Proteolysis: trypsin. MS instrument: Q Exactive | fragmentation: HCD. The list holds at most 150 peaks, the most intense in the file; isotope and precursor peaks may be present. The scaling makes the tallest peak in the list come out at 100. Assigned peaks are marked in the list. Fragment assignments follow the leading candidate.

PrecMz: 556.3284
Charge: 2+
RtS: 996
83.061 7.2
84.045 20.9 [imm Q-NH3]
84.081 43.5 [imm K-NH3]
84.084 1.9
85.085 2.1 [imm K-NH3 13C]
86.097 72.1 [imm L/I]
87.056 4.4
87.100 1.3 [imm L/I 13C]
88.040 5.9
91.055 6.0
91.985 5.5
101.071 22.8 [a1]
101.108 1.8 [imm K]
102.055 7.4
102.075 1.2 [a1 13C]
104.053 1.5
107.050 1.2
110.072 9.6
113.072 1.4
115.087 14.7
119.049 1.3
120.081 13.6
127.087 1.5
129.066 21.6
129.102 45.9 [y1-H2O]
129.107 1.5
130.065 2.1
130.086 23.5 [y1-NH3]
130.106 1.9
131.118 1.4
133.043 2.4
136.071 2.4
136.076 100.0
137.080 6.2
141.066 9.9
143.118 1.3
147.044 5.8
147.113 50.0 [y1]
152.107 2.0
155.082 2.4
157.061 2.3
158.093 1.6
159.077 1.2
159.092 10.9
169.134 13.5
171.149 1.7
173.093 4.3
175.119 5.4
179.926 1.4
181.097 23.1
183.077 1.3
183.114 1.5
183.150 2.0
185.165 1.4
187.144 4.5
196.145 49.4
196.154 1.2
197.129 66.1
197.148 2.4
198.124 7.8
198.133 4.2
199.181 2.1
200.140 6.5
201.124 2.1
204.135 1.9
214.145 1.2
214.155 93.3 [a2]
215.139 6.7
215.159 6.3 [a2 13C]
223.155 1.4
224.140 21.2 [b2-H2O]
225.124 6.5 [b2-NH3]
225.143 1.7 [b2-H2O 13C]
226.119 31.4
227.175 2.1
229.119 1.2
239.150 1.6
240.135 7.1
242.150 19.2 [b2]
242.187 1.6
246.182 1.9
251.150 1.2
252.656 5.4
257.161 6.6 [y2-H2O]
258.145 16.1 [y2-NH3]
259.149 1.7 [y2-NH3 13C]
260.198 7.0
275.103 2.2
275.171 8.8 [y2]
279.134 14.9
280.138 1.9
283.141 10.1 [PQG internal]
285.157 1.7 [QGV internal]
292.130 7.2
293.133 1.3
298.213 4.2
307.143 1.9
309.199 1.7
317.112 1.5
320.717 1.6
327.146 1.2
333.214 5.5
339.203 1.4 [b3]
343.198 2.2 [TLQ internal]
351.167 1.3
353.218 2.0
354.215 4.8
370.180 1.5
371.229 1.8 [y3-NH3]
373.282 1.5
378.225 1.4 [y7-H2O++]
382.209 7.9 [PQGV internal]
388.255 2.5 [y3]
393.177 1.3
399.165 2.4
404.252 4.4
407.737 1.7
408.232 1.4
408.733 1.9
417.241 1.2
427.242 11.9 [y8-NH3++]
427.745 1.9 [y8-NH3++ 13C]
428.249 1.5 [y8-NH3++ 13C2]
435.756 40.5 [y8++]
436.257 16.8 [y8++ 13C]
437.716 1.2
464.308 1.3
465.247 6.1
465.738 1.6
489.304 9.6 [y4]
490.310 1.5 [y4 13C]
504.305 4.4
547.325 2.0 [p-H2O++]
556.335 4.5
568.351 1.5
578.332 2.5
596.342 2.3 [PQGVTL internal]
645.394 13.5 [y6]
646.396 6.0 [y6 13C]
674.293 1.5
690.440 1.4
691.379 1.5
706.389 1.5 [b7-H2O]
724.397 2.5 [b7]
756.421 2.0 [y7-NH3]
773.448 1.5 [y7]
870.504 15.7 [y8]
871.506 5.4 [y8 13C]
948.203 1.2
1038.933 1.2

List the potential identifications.
QLPQGVTLQK (high)

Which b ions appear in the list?
b2, b3 and b7.

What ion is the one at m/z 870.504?
The annotation at m/z 870.504 is y8, which stands for the last 8 residues (PQGVTLQK), charge 1+.

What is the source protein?
Thiol:disulfide interchange protein (tdi, B5LBG5), residues 69 to 78 (other genes whose proteins hold it: 1).